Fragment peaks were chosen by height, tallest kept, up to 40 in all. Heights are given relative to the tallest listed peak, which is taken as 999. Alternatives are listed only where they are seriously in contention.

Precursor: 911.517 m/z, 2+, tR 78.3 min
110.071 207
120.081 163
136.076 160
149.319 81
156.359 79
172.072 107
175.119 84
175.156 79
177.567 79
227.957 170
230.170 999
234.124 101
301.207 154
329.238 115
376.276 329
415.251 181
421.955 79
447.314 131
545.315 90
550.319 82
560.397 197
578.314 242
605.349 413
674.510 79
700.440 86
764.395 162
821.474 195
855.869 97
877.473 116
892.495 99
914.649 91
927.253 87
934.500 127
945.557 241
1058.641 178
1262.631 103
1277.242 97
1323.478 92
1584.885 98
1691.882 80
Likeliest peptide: (tmt)-ANYWLGVNDLAK(tmt)
Match probability: 99%
Modified residues: a TMT 6/10/11-plex tag on the N-terminus and a TMT 6/10/11-plex tag on K12; Molecular formula: C79[13C]8H134N18[15N]2O22; Backbone bonds with an ion: 9 of 11; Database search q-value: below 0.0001; Taxon: Drosophila melanogaster
Peak labels: Imm-Y (136.076), cleaved tag (230.170), b1+ (301.207), y1+ (376.276), b2+ (415.251), y2+ (447.314), a3+ (550.319), y3+ (560.397), b3+ (578.314), b4+ (764.395), b5+ (877.473), b6+ (934.500), y7+ (945.557), y8+ (1058.641), b9+ (1262.631)

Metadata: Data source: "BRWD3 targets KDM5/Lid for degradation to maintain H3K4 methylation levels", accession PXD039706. Derived from Drosophila melanogaster. Conditions of this sample: material: embryos; time: 18-24 h after egg laying; extract: anti-HA immunoprecipitation; mixed conditions: BRWD3-HA IP and Oregon-R control IP, 3 replicates each. Proteins were cut into peptides with trypsin. The peptide ions were fragmented by HCD; the mass spectrometer was Orbitrap Fusion.